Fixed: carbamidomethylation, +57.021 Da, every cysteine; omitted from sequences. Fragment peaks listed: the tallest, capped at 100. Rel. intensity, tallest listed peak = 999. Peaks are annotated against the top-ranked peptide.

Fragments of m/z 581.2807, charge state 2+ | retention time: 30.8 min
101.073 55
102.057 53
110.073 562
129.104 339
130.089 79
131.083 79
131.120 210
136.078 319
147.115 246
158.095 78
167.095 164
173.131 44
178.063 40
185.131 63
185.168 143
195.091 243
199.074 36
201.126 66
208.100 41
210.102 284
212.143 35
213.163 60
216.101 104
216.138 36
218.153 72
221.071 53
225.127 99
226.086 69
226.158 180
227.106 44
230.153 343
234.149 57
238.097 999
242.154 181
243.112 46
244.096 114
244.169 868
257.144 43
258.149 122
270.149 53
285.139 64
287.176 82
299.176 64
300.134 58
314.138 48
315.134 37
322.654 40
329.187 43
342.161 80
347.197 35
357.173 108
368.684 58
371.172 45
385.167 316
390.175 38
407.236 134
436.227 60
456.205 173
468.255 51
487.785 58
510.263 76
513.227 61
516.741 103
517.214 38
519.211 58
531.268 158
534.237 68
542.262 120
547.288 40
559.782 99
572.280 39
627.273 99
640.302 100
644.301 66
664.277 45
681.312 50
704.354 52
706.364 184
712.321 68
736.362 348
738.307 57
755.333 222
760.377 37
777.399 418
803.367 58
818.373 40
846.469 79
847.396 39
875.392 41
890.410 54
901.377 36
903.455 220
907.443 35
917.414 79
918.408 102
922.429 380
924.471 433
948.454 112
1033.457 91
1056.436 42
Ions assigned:
| m/z | ion |
|---|---|
| 101.073 | Q immonium |
| 110.073 | H immonium |
| 129.104 | y1-H2O+ |
| 130.089 | y1-NH3+ |
| 136.078 | Y immonium |
| 147.115 | y1+ |
| 210.102 | a2+ |
| 226.158 | y2-H2O+ |
| 238.097 | b2+ |
| 243.112 | int. NQ |
| 244.169 | y2+ |
| 257.144 | int. HF-CO |
| 285.139 | int. HF |
| 300.134 | int. GNQ |
| 314.138 | b6++ |
| 357.173 | a3+ |
| 371.172 | int. AGNQ |
| 385.167 | b3+ |
| 407.236 | y3+ |
| 456.205 | b4+ |
| 513.227 | b5+ |
| 531.268 | y9++ |
| 572.280 | precursor-H2O++ |
| 627.273 | b6+ |
| 706.364 | y6+ |
| 738.307 | b7-NH3+ |
| 755.333 | b7+ |
| 760.377 | y7-NH3+ |
| 777.399 | y7+ |
| 901.377 | b8-NH3+ |
| 907.443 | y8-NH3+ |
| 924.471 | y8+ |
Top candidate: (+43.01)-GHFAGNQYPK, probability 85%
Chemical formula: C52H72N16O15
Calculated mass: 1160.5363 Da
Precursor mass error: +9.1 ppm
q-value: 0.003
Measured neutral mass: 1160.547 Da
Stretches of unproven order: none

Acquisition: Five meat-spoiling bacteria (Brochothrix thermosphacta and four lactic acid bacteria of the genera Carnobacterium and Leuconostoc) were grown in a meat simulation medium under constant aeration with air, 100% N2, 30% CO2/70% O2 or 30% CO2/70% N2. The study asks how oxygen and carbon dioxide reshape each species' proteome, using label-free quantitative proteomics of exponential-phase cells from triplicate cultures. Conditions of this sample: material: bacterial cells; medium: meat simulation medium; time: exponential growth phase. Enzyme: trypsin. Acquisition details: instrument Q Exactive HF-X, fragmentation HCD.